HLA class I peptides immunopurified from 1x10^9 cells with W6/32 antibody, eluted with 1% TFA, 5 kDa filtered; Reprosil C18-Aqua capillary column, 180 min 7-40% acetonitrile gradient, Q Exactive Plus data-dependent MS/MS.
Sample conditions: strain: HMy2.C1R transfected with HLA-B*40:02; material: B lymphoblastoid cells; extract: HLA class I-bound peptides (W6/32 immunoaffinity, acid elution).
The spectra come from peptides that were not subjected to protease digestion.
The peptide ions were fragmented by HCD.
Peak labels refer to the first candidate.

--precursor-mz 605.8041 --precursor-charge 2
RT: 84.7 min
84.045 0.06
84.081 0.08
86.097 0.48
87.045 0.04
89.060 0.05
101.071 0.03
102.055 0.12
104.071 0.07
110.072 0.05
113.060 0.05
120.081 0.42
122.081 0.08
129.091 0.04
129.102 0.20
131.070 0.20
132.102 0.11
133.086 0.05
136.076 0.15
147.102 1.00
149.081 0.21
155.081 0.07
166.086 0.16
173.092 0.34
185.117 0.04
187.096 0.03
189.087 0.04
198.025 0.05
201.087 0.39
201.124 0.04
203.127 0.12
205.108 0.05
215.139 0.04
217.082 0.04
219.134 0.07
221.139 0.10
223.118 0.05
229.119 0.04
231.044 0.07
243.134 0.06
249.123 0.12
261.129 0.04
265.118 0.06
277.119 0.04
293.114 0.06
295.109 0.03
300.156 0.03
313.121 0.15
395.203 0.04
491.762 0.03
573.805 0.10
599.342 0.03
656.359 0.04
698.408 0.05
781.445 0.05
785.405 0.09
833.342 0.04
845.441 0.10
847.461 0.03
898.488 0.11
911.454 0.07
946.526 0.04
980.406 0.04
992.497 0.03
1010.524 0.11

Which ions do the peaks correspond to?
m/z 84.045: Imm-E-H2O
m/z 84.081: Imm-K-NH3
m/z 86.097: Imm-L/I
m/z 102.055: Imm-E
m/z 120.081: Imm-F
m/z 166.086: y1
m/z 173.092: a2
m/z 201.087: b2
m/z 249.123: y2-CH4SO
m/z 295.109: y2-H2O
m/z 300.156: b3
m/z 313.121: y2
m/z 573.805: precursor-CH4SO 2+
m/z 656.359: b6
m/z 785.405: b7
m/z 847.461: y7-CH4SO
m/z 898.488: b8
m/z 911.454: y7
m/z 946.526: y8-CH4SO
m/z 1010.524: y8

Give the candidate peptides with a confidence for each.
AEVDKLELM[Oxidation]F [0.99]